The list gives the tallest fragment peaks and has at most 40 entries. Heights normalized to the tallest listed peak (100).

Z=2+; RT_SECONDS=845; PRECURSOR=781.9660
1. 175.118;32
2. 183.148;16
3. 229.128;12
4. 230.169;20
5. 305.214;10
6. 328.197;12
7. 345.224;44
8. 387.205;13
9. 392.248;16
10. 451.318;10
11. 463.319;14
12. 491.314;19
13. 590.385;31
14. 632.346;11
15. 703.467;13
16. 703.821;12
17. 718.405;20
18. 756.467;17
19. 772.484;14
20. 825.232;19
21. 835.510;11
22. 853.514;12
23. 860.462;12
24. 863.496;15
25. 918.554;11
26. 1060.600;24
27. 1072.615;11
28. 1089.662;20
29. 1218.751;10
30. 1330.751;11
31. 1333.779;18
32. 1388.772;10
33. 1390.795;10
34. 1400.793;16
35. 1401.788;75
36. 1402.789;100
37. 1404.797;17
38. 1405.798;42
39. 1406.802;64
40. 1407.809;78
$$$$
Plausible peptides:
#1 (+304.21)-SVVLC(+57.02)LLEVAR | 0.99
Mods: a TMTpro tag on the N-terminus and carbamidomethylation on C5; Elemental formula: C63[13C]7H124N16[15N]2O19S; Mass error: -0.8 ppm; Cleavages seen: 8 of 10; From protein: GAS2-like protein 1 (GAS2L1, Q99501); Residues: 135-145; Taxon: Homo sapiens; Neutral mass: 1561.917 Da; Order not fixed by the main ion series: V9-A10
Peak labels: 175.118 is y1, 229.128 is y2-NH3, 305.214 is whole tag, 328.197 is y3-NH3, 345.224 is y3, 387.205 is int LC(+57.02)L, 392.248 is b1, 463.319 is a2, 491.314 is b2, 590.385 is b3, 703.467 is b4, 860.462 is y7, 863.496 is b5, 1072.615 is y9, 1089.662 is b7

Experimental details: In terms of species, the sample is from Homo sapiens. Sample details: run type: fraction series; material: spinal cord tissue; extract: high-pH reversed-phase peptide fraction; fraction: 28. Protease: trypsin. Measured on Orbitrap Astral (HCD).